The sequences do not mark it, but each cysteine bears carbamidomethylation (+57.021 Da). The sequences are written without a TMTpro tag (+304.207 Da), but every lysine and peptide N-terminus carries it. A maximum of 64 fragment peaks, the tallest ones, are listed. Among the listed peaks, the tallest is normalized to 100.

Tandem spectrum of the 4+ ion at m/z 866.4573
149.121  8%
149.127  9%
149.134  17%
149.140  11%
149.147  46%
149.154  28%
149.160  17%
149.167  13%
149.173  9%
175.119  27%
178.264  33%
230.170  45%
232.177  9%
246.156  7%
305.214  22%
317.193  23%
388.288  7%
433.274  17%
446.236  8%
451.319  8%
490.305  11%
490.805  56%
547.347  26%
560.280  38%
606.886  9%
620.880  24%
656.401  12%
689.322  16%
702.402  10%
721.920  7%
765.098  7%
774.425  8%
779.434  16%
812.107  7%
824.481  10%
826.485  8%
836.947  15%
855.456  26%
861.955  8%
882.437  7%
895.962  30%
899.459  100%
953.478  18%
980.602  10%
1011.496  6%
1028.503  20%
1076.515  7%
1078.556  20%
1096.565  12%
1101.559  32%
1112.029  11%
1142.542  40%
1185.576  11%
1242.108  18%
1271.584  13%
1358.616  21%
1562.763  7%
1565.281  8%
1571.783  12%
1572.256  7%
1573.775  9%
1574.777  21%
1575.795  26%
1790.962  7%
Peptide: QKDIFAMDDKSENEPIENEAAR (prob. 0.99)
Modifications: only the fixed ones | Chemical formula: C130[13C]21H243N33[15N]6O50S | Theoretical neutral mass: 3461.7918 Da | Precursor mass error: +2.4 ppm | Bond coverage: 19 of 21 | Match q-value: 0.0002 | Protein's organism: Mus musculus | Observed mass: 3461.800 Da
Annotation:
* 175.119 = y1+
* 246.156 = y2+
* 305.214 = intact tag
* 317.193 = y3+
* 433.274 = b1+
* 446.236 = y4+
* 490.805 = b3++
* 547.347 = b4++
* 560.280 = y5+
* 620.880 = b5++
* 656.401 = b6++
* 689.322 = y6+
* 702.402 = b10+++
* 721.920 = b7++
* 774.425 = b12+++
* 779.434 = b8++
* 836.947 = b9++
* 855.456 = b14+++
* 861.955 = prec-H2O++++
* 882.437 = y8-NH3+
* 895.962 = y13++
* 899.459 = y8+
* 953.478 = y14++
* 980.602 = b3+
* 1028.503 = y9+
* 1076.515 = y16++
* 1112.029 = y17++
* 1142.542 = y10+
* 1185.576 = y18++
* 1242.108 = y19++
* 1271.584 = y11+
* 1358.616 = y12+

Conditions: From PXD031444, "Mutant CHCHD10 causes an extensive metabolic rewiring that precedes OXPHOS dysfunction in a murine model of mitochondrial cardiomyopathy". Organism of origin: Mus musculus. Recorded for this sample: material: heart. The proteins underwent trypsin digestion. Spectra were acquired by HCD fragmentation; the instrument was Orbitrap Fusion Lumos.